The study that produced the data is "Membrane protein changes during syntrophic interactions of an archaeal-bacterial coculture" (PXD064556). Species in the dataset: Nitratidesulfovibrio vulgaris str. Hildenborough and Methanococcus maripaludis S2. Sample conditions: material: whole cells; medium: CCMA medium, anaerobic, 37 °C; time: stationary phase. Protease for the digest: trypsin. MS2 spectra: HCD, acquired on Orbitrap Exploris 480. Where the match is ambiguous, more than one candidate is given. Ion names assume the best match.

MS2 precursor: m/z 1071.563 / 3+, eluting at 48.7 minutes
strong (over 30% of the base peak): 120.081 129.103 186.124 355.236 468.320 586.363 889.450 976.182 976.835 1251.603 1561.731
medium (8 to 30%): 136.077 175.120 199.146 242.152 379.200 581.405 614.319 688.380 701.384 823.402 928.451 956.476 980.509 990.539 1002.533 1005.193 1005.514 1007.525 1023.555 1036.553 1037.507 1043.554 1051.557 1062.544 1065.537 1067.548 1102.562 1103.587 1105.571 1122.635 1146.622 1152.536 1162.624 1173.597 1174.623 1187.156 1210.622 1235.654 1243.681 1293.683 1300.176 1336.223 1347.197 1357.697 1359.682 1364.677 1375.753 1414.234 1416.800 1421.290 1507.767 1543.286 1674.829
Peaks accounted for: {"y1 +R": 175.120, "y17++": 928.451, "y20++ +QLL": 1105.571, "y22++ +FL": 1235.654, "y23++ +E": 1300.176, "y24++ +D": 1357.697, "y25++ +L": 1414.234, "b10-NH3++": 614.319, "F immonium": 120.081}
Peptide candidates:
- KAWLDEFLQLLRPGQGIAETEHEFAASR - 0.90
Elemental formula: C145H222N40O43 | Calculated mass: 3211.6414 Da | Cleavages seen: 7 of 27 | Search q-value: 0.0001 | Protein: Uncharacterized protein (DVU_3250, Q726B5) | Order taken from the database: K1-W3, F7-L8, Q9-L11, R12-S27
Further peaks fit a co-eluting peptide: AAVILISDGEANVGMDPVTAAK (2+, m/z 1071.57): b3 242.152, b4 355.236, b5 468.320, b6 581.405, y6 586.363, y7 701.384, y9 889.450, y11 1102.562, y12 1173.597, y16 1561.731